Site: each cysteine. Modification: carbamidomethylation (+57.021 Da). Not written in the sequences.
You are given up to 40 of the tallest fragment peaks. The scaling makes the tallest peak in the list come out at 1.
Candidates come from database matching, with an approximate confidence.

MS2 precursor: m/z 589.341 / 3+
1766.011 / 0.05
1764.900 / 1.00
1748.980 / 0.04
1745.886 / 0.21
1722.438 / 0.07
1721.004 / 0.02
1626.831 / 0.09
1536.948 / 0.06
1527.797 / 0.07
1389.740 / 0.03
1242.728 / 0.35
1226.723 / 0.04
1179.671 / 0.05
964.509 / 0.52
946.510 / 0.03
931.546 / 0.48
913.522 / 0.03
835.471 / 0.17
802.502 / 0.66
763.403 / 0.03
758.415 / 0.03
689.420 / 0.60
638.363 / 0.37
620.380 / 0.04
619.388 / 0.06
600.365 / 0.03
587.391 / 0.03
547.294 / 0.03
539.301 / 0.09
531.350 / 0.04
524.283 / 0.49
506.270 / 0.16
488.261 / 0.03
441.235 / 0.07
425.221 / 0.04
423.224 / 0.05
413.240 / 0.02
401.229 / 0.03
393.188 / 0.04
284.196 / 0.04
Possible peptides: {"HSVSLPK(hib)ELASATVIK": 0.40}
Assigned peaks: {"393.188": "b4-H2O", "423.224": "int PK(hib)E-H2O", "441.235": "int PK(hib)E", "506.270": "b5-H2O", "524.283": "b5", "531.350": "y5", "539.301": "b9 2+", "689.420": "y7", "802.502": "y8", "835.471": "b7", "931.546": "y9", "964.509": "b8", "1242.728": "y11", "1389.740": "b13-H2O", "1766.011": "prec"}

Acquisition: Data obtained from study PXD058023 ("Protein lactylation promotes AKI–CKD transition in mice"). Sampled organism(s): Mus musculus. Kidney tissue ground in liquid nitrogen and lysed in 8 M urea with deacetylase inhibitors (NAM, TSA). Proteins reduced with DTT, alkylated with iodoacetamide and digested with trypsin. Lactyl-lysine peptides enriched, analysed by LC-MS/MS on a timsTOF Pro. Cleaved with trypsin. Spectra from timsTOF Pro. Fragment peaks have been charge-reduced to 1+ wherever their charge could be determined.